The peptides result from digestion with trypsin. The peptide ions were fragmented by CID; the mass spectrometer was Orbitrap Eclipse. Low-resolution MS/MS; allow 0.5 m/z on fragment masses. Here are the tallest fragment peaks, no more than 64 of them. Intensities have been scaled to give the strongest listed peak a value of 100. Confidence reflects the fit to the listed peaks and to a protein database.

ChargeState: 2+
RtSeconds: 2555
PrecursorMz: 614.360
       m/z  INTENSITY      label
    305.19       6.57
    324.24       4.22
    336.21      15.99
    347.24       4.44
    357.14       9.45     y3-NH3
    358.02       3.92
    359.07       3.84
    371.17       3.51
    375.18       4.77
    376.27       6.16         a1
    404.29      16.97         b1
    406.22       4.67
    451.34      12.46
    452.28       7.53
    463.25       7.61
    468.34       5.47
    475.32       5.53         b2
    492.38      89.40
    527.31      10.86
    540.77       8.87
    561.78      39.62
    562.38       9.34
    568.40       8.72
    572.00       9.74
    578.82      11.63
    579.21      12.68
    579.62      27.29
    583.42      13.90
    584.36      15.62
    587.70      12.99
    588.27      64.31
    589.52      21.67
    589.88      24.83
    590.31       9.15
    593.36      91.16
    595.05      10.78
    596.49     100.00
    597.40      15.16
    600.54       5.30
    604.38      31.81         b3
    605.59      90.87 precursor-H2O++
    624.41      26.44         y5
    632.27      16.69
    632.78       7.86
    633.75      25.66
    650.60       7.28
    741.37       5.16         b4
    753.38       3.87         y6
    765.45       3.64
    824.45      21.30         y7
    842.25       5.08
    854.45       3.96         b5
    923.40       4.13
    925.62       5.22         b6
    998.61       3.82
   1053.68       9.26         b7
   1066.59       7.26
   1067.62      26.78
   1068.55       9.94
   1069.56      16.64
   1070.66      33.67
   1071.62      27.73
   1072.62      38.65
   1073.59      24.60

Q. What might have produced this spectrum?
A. (tmtpro)-VAEHLAQR (0.99)